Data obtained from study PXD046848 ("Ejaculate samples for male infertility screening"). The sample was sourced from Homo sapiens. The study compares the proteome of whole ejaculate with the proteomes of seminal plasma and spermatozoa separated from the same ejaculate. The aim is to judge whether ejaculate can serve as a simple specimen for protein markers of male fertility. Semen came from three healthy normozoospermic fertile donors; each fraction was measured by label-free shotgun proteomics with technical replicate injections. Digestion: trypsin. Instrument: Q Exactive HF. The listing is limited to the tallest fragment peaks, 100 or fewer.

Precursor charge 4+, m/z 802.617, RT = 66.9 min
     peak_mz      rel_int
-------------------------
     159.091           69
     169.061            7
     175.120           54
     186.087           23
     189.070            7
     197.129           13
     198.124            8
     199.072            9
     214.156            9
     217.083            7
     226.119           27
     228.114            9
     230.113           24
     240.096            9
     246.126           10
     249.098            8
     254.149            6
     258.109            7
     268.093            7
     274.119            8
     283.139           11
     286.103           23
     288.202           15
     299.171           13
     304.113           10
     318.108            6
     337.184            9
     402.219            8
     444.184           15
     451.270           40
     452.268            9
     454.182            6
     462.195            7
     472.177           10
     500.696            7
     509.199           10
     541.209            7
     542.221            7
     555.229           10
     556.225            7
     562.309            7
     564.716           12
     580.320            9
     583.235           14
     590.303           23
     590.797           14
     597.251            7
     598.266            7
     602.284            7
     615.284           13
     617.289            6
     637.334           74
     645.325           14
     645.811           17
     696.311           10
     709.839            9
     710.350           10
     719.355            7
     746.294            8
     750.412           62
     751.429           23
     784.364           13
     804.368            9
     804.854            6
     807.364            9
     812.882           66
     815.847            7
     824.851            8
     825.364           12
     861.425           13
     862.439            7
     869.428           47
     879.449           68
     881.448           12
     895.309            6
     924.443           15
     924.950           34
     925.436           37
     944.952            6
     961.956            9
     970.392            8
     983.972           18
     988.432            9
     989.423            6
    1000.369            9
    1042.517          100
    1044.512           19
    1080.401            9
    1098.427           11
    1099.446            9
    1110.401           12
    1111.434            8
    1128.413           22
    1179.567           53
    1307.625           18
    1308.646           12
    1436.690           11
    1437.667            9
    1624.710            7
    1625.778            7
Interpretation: unassigned
Neutral mass: 3206.439 Da